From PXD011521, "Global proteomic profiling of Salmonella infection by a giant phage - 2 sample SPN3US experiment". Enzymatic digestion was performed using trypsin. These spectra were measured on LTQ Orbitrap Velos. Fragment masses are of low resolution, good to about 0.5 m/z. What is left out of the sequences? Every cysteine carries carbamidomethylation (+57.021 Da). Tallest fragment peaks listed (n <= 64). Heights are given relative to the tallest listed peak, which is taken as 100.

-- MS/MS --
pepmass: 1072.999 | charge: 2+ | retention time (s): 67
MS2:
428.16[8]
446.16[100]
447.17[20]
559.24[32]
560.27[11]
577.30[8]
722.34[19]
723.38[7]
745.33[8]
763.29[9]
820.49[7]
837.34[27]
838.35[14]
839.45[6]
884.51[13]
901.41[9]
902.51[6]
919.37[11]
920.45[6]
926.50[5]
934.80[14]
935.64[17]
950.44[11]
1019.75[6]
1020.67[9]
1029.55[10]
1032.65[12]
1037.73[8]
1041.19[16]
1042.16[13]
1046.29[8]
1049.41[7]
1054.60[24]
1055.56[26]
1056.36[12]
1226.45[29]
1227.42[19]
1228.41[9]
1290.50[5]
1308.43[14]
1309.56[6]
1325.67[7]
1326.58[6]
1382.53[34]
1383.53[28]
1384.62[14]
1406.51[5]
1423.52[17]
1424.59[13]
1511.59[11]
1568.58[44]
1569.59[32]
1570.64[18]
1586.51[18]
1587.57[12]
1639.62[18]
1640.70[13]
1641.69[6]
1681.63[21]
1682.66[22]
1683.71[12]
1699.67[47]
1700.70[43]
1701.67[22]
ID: YLTQAGEGVM(+15.99)ELDYLPSDK 0.99
PTMs: oxidation on M10 | Explained intensity: 73% | Residues whose order the peaks leave open: Y1-L2, M10-E11, P16-K19
Fragment assignments: 446.16 y4, 559.24 y5, 722.34 y6, 837.34 y7, 950.44 y8, 1226.45 y10, 1325.67 y11, 1382.53 y12, 1511.59 y13, 1568.58 y14, 1639.62 y15, 884.51 y16 2+, 934.80 y17 2+, 577.30 b5, 763.29 b7, 919.37 b9, 1308.43 b12, 1423.52 b13, 1586.51 b14, 1699.67 b15, 428.16 y4-H2O, 745.33 b7-H2O, 901.41 b9-H2O, 1049.41 b10-NH3, 1290.50 b12-H2O, 1406.51 b13-NH3, 1681.63 b15-H2O, 447.17 y4 M+1, 560.27 y5 M+1, 723.38 y6 M+1, 838.35 y7 M+1, 902.51 b9-H2O M+1, 920.45 b9 M+1, 1227.42 y10 M+1, 1309.56 b12 M+1, 1326.58 y11 M+1, 1383.53 y12 M+1, 1424.59 b13 M+1, 1569.59 y14 M+1, 1587.57 b14 M+1, 1640.70 y15 M+1, 1700.70 b15 M+1